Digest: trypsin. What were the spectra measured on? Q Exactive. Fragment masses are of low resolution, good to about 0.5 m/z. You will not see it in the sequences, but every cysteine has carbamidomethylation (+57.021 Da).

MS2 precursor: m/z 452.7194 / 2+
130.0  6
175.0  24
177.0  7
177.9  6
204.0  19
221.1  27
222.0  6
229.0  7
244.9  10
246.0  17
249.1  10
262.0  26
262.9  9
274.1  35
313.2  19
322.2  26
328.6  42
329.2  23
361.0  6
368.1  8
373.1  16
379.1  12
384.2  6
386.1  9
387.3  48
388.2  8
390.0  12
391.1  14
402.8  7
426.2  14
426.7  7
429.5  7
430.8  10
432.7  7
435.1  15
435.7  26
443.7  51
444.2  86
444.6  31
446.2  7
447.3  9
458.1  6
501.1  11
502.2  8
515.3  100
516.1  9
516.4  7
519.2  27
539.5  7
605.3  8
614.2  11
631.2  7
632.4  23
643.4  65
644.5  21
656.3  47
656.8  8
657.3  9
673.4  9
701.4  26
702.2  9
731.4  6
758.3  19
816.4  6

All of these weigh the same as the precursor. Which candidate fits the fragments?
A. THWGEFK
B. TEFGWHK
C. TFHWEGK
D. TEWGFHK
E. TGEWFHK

Pick C, TFHWEGK. Matched b and y ions per candidate: 1 for A, 2 for B, 8 for C, 3 for D and 2 for E.

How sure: 85%
Annotated peaks: 130.0 (y1-NH3); 204.0 (y2); 221.1 (a2); 249.1 (b2); 328.6 (y5 2+); 368.1 (b3-H2O); 386.1 (b3); 443.7 (parent-H2O 2+); 519.2 (y4); 656.3 (y5); 701.4 (b5); 702.2 (b5 M+1); 758.3 (b6)